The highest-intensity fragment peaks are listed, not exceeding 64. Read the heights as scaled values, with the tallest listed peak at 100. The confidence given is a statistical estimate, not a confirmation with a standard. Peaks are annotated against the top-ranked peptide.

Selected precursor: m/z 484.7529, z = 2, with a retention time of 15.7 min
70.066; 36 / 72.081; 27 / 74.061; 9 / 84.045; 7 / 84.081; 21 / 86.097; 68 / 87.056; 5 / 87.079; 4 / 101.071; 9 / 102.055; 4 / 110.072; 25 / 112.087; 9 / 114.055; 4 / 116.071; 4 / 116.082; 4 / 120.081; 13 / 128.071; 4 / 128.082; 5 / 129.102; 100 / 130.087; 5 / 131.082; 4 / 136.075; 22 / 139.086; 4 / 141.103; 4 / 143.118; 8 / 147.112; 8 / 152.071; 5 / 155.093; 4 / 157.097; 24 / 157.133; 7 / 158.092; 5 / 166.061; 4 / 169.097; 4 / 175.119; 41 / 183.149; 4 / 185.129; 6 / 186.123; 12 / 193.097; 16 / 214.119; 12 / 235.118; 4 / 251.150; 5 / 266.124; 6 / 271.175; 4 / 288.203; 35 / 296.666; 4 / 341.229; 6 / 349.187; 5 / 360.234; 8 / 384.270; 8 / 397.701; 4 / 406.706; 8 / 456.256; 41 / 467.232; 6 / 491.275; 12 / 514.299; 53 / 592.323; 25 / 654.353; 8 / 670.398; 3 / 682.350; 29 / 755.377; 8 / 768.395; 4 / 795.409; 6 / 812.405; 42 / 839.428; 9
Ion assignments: 175.12 y1 +R, 360.23 y3 +GK, 491.28 y4 +M, 592.32 y5 +T, 296.67 y5 2+, 755.38 y6 +Y, 812.41 y7 +G, 406.71 y7 2+, 157.10 b2 +GV, 214.12 b3 +G, 397.70 b8 2+, 158.09 y1-NH3, 139.09 b2-H2O, 129.10 a2, 186.12 a3, 72.08 immonium V, 74.06 immonium T, 84.08 immonium K-NH3, 112.09 immonium R-NH3, 136.08 immonium Y
Best candidate: GVGYTMGKR (almost certain, 99%)
Chemical formula: C41H69N13O12S; Mass error: +0.3 ppm; Explained intensity: 44%; Cleavages seen: 6 of 8; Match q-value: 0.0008; Measured neutral mass: 967.491 Da

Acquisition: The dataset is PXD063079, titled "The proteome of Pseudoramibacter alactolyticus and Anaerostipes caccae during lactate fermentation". The study's record names Anaerostipes caccae and Pseudoramibacter alactolyticus. Sample details: material: cells; time: mid-exponential phase. Protein digestion was performed with trypsin. Which instrument and fragmentation? Q Exactive and HCD.